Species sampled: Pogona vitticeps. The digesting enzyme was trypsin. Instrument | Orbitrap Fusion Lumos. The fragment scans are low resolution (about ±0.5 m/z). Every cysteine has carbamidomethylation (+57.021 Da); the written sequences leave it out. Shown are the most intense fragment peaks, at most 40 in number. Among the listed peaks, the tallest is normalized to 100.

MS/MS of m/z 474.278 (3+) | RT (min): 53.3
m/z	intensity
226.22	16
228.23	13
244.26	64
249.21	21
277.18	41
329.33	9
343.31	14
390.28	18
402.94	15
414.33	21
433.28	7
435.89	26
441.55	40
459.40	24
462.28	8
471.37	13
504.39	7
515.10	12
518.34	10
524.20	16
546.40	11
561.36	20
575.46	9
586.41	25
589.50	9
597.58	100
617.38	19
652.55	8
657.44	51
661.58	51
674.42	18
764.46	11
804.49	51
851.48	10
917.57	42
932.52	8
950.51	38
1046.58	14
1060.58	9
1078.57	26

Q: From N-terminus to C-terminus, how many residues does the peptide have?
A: Residues: 12.

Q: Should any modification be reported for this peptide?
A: No modification to report.

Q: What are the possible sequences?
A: VKFELFADKVPK
Confidence in the match: 0.99

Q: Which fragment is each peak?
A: y10++ at 597.58; y2 at 244.26; y7 at 804.49; y11++ at 661.58; y6 at 657.44; y8 at 917.57; y11+++ at 441.55; b8 at 950.51; b9 at 1078.57; y5 at 586.41; y8++ at 459.40; b5 at 617.38; y9++ at 524.20; y2-H2O at 226.22; y7++ at 402.94; y3 at 343.31; y9 at 1046.58; y4 at 471.37; b2 at 228.23; b6 at 764.46; y6++ at 329.33; b9-H2O at 1060.58; b10++ at 589.50; b8-H2O at 932.52; y11-H2O++ at 652.55; b4 at 504.39

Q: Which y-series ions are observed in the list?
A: y2, y3, y4, y5, y6, y7, y8, y9, y10 and y11.

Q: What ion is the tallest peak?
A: The ion observed at m/z 597.58 is y10++. It represents the last 10 residues (FELFADKVPK), charge 2+.

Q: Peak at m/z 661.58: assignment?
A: m/z 661.58: y11++, the last 11 residues (KFELFADKVPK), charge 2+.